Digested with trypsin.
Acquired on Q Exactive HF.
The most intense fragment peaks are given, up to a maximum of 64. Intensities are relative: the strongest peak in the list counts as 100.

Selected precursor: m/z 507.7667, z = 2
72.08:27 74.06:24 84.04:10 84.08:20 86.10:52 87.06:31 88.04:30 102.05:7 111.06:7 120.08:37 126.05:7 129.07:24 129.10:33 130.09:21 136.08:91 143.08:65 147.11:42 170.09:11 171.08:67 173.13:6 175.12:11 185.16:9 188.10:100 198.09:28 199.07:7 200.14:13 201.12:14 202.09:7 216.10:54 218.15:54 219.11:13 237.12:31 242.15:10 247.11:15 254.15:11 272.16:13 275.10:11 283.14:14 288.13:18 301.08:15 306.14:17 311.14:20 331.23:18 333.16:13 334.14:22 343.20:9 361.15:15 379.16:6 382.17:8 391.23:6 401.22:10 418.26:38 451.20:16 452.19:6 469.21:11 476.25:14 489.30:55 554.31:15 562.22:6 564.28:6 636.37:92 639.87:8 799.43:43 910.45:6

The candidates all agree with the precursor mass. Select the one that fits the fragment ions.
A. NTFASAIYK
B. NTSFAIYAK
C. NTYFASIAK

NTYFASIAK, choice C. For the b and y ions, the match counts are 3 for A, 4 for B and 9 for C.

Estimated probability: 99%
Peak annotations: [(74.06, "imm T"), (84.08, "imm K-17"), (86.10, "imm L/I"), (87.06, "a1"), (120.08, "imm F"), (129.10, "y1-18"), (130.09, "y1-17"), (136.08, "imm Y"), (147.11, "y1"), (188.10, "a2"), (198.09, "b2-18"), (199.07, "b2-17"), (200.14, "y2-18"), (201.12, "y2-17"), (216.10, "b2"), (218.15, "y2"), (219.11, "internal FA"), (254.15, "internal ASI-18"), (272.16, "internal ASI"), (283.14, "internal YF-28"), (288.13, "internal FAS-18"), (306.14, "internal FAS"), (311.14, "internal YF"), (331.23, "y3"), (343.20, "internal ASIA"), (361.15, "b3-18"), (379.16, "b3"), (382.17, "internal YFA"), (418.26, "y4"), (469.21, "internal YFAS"), (489.30, "y5"), (636.37, "y6"), (799.43, "y7")]